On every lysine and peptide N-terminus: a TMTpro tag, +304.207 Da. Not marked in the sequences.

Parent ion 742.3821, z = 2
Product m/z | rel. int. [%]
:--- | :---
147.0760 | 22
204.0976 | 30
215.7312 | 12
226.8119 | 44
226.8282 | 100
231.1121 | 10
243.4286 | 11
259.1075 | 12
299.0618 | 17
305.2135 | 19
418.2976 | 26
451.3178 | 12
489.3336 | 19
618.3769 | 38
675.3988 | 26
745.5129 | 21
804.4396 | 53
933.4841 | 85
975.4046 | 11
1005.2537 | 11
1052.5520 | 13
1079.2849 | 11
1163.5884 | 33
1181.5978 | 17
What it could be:
1) LAEGEEFTVGQ (0.99)
Formula: C59[13C]7H103N13[15N]2O23 | Matched intensity: 56%
Interpreted peaks:
933.4841	b6+
804.4396	b5+
618.3769	b3+
1163.5884	b8-H2O+
204.0976	y2+
418.2976	b1+
675.3988	b4+
147.0760	y1+
305.2135	cleaved tag
489.3336	b2+
1181.5978	b8+

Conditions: The protein sample was treated with trypsin for digestion. The measurements were made on Orbitrap Fusion Lumos.